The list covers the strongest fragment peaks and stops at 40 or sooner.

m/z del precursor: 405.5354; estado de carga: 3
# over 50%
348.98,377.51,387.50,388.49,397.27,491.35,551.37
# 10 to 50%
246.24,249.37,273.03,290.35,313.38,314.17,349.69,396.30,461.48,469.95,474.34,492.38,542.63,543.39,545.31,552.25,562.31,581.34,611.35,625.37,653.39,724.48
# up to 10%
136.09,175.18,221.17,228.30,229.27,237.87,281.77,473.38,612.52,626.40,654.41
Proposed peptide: LYRGYANSDR
Chance of being right: 99%
Not ruled out: none
Chemical formula: C52H79N17O17; Calculated mass: 1213.5840 Da; Intensity explained: 29%; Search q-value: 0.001; Protein match: Phycobilisome 32.1 kDa linker polypeptide, phycocyanin-associated, rod 1 (cpcC1, P73203); Protein positions: 170-179; Stretches of unproven order: R3-Y5, N7-S8
Peak identities: 491.35 y4 | 551.37 y9^2 | 469.95 y8^2 | 562.31 y5 | 492.38 y4 13C | 653.39 b5 | 724.48 b6 | 545.31 y5-NH3 | 474.34 y4-NH3 | 290.35 y2 | 281.77 y5^2 | 136.09 imm. Y | 175.18 y1 | 654.41 b5 13C

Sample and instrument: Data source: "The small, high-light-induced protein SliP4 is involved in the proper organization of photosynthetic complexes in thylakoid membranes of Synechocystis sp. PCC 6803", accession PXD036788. The biological source of the sample is Synechocystis sp. PCC 6803. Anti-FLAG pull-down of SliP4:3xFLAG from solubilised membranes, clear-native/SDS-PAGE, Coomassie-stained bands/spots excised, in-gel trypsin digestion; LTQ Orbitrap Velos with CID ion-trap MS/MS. The peptides come from proteins digested with trypsin. Instrument | LTQ Orbitrap Velos. Fragment masses are of low resolution, good to about 0.5 m/z.